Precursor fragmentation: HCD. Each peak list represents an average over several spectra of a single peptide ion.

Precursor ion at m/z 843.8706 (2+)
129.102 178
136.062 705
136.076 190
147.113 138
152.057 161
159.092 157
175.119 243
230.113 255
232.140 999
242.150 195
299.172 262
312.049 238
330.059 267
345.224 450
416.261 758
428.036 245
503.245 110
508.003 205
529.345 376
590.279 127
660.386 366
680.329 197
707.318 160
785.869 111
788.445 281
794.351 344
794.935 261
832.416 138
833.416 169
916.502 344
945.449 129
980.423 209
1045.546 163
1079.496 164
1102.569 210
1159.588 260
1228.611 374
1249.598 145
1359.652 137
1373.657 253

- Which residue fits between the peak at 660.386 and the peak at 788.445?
  The interval measures 128.059 and matches glutamine (Q), residue mass 128.059.

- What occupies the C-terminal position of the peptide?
  That is arginine (R).

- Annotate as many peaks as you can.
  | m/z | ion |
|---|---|
| 175.119 | y1 |
| 232.140 | y2 |
| 345.224 | y3 |
| 416.261 | y4 |
| 529.345 | y5 |
| 660.386 | y6 |
| 788.445 | y7 |
| 916.502 | y8 |
| 1045.546 | y9 |
| 1102.569 | y10 |
| 1159.588 | y11 |
| 230.113 | b3 |
| 1228.611 | y12-H3PO4 |
| 1359.652 | y13-H3PO4 |
| 680.329 | y13-H3PO4++ |
| 242.150 | int AIG |

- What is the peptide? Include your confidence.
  {"AGTMS(ph)GGEQQMLAIGR": 0.99}

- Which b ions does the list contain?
  b3.